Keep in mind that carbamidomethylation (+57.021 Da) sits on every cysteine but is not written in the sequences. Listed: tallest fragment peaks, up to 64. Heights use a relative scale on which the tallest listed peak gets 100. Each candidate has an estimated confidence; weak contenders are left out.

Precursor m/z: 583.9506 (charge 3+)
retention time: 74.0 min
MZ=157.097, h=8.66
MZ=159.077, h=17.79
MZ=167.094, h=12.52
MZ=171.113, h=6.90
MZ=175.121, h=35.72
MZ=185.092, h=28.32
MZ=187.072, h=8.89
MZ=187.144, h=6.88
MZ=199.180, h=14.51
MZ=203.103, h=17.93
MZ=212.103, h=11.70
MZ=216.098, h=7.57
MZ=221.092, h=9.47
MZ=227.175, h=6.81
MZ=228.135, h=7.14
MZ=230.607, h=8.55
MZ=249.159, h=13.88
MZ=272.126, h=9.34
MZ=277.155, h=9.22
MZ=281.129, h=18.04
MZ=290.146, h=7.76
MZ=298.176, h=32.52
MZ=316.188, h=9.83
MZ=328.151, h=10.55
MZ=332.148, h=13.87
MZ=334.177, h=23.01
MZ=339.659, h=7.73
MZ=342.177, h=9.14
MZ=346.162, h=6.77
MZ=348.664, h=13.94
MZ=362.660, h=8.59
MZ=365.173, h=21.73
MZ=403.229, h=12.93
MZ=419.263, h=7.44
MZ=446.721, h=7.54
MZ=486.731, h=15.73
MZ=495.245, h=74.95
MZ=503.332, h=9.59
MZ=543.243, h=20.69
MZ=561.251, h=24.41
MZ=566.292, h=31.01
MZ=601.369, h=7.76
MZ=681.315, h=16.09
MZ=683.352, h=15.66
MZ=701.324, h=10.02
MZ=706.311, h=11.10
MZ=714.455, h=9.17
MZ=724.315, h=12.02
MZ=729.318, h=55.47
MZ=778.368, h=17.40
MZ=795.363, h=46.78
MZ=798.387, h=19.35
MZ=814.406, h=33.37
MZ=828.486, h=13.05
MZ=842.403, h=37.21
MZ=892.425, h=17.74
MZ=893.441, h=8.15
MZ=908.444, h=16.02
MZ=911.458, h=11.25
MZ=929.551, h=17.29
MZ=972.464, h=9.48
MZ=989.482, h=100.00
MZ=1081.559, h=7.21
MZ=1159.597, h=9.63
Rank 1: DAEREQILNDYLDR [very high]
Calculated monoisotopic mass: 1748.8329 Da | Mass error: -1.7 ppm | Backbone bonds with an ion: 9 of 13 | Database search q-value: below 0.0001 | Order not fixed by the main ion series: D1-A2, E3-Q6
Labelled peaks: [(159.077, "a2+"), (175.121, "y1+"), (187.072, "b2+"), (290.146, "y2+"), (403.229, "y3+"), (566.292, "y4+"), (681.315, "y5+"), (701.324, "a6+"), (729.318, "b6+"), (795.363, "y6+"), (814.406, "a7+"), (842.403, "b7+"), (908.444, "y7+")]
Probably co-isolated: TTLLYGIPNCDTVKR, 3+, precursor 584.31. Ions: b2+ 203.103, b3+ 316.188, y4+ 503.332, y7+ 892.425, y8+ 989.482, y10+ 1159.597

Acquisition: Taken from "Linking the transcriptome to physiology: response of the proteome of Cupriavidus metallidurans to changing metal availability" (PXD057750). The sample is from Cupriavidus metallidurans CH34. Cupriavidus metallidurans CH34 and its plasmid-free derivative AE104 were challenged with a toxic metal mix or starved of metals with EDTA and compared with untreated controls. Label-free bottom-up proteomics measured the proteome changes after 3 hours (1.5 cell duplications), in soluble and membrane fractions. Experimental condition: medium: Tris-buffered mineral salt medium with sodium gluconate. The peptides result from digestion with trypsin. The spectra come from Orbitrap Exploris 480, and fragmentation was by HCD.